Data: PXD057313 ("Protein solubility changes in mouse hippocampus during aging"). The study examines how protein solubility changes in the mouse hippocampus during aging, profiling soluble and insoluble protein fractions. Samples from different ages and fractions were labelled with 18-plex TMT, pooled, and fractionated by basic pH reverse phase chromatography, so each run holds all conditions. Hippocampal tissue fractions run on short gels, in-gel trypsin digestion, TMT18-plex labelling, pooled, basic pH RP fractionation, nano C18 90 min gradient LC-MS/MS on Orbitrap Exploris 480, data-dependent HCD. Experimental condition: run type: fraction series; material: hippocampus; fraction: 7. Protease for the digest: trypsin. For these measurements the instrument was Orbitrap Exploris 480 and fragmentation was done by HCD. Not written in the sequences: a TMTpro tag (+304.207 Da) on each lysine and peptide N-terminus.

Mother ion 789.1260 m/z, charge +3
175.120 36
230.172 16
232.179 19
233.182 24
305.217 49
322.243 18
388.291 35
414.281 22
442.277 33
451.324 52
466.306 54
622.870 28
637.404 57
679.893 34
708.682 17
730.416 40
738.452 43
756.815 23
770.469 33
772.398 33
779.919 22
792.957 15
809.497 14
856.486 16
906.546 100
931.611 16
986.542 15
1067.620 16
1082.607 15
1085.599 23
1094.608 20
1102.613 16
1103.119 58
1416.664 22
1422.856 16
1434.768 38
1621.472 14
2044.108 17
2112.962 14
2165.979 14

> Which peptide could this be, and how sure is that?
  HGKPTDNTPATWK: 99%

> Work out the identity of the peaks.
ion	m/z
y1	451.324
y2	637.404
y3	738.452
y4	809.497
y5	906.546
y10	1434.768
b1	442.277
b3	931.611
b3^2+	466.306
b6^2+	622.870
b7^2+	679.893
b8^2+	730.416
a1	414.281
whole tag	305.217

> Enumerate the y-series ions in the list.
y1, y2, y3, y4, y5 and y10.